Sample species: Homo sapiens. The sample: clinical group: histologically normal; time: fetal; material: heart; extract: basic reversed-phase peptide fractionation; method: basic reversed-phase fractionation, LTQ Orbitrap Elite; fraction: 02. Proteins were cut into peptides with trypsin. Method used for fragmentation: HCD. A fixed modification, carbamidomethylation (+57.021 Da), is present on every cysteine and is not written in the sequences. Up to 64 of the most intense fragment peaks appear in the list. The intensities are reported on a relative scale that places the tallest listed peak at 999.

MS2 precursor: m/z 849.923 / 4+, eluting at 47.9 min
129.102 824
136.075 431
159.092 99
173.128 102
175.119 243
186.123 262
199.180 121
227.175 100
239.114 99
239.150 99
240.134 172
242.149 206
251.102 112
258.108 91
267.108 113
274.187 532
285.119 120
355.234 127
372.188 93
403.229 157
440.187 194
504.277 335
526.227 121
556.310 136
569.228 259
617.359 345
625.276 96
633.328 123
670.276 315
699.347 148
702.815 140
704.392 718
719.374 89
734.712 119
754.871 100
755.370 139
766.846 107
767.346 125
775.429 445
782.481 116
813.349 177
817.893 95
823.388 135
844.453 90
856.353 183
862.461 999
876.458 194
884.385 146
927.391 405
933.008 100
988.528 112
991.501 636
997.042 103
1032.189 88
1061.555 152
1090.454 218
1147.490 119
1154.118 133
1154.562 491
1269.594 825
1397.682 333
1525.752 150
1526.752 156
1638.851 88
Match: (+43.01)-ASTHETWAYGKEQILLQKDYESASLTEVR
Confidence in the match: 99%
Chemical formula: C149H230N40O51
Calculated mass: 3395.6634 Da
Explained intensity: 82%
Measured neutral mass: 3395.663 Da
Residues the ladder does not order: A1-T3
Interpreted peaks: Y immonium = 136.075; W immonium = 159.092; y1 = 175.119; int(GK) = 186.123; int(IL-28) = 199.180; int(IL) = 227.175; int(TH) = 239.114; int(QI) = 242.149; int(EQ) = 258.108; int(HE) = 267.108; y2 = 274.187; b5^2 = 285.119; int(QIL) = 355.234; int(QKD) = 372.188; y3 = 403.229; b4 = 440.187; y4 = 504.277; b5 = 569.228; y5 = 617.359; b6 = 670.276; y12^2 = 699.347; b12^2 = 702.815; y6 = 704.392; y13-17^2 = 754.871; y13-17^2+i = 755.370; b13^2 = 766.846; b13^2+i = 767.346; y7 = 775.429; b14^2 = 823.388; y8-18 = 844.453; b7 = 856.353; y8 = 862.461; y15^2 = 876.458; b8 = 927.391; y16^2 = 933.008; y17-17^2 = 988.528; y9 = 991.501; y17^2 = 997.042; y26^3 = 1032.189; y18^2 = 1061.555; b9 = 1090.454; b10 = 1147.490; y20^2 = 1154.118; y10 = 1154.562; y11 = 1269.594; y12 = 1397.682; y13 = 1525.752; y13+i = 1526.752; y14 = 1638.851